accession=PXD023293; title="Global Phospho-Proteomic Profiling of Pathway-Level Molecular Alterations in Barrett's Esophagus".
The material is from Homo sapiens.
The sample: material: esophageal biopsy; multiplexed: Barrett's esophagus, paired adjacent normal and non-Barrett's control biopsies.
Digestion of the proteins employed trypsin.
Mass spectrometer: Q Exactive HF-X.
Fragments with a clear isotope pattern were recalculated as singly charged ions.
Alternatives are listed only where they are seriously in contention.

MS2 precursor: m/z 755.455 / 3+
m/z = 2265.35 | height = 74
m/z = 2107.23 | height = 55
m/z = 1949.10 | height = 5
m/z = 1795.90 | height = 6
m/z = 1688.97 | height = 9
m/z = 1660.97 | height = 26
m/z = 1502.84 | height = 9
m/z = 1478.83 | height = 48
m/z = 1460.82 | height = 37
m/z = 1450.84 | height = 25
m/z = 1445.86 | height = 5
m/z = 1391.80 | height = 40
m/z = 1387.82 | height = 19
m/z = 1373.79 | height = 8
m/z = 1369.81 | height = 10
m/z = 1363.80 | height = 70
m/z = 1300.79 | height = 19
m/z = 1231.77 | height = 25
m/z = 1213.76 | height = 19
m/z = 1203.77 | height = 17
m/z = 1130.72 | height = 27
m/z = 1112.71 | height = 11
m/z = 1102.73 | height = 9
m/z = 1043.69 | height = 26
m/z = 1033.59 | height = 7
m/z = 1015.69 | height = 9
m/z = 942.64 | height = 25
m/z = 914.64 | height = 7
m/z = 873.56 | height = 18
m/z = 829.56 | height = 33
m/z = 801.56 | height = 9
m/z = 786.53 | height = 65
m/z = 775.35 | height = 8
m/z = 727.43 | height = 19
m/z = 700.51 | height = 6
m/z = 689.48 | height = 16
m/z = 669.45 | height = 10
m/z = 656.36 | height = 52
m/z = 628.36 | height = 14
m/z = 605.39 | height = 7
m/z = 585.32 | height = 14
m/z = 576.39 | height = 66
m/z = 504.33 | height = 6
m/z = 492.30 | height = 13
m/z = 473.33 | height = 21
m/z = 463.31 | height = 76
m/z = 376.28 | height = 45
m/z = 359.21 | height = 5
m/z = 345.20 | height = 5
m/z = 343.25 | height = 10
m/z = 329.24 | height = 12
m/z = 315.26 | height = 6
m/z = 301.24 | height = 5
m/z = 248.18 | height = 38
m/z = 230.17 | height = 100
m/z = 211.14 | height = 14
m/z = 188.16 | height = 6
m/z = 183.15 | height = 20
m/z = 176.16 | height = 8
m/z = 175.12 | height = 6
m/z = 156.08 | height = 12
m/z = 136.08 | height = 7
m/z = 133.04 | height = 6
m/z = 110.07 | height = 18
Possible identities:
  (tmt)-IK(tmt)ELTSTC(cam)SPIISK(tmt) (99%)
Calculated monoisotopic mass: 2263.3430 Da | Backbone bonds with an ion: 13 of 13 | Protein match: Heat shock 70 kDa protein 4 (HSPA4, P34932) | Observed mass: 2263.343 Da | Order not fixed by the main ion series: none
Interpreted peaks: 376.28 y1 +K(tmt); 463.31 y2 +S; 576.39 y3 +I; 689.48 y4 +I; 786.53 y5 +P; 873.56 y6 +S; 1033.59 y7 +C(cam); 343.25 b1 +(tmt)-I; 700.51 b2 +K(tmt); 829.56 b3 +E; 942.64 b4 +L; 1043.69 b5 +T; 1130.72 b6 +S; 1231.77 b7 +T; 1391.80 b8 +C(cam); 1478.83 b9 +S; 1688.97 b11 +PI; 1112.71 b6-H2O; 1213.76 b7-H2O; 1373.79 b8-H2O; 1460.82 b9-H2O; 315.26 a1; 801.56 a3; 914.64 a4; 1015.69 a5; 1102.73 a6; 1203.77 a7; 1363.80 a8; 1450.84 a9; 1660.97 a11; 183.15 internal-PI-CO; 211.14 internal-PI; 133.04 immonium C(cam); 230.17 cleaved tag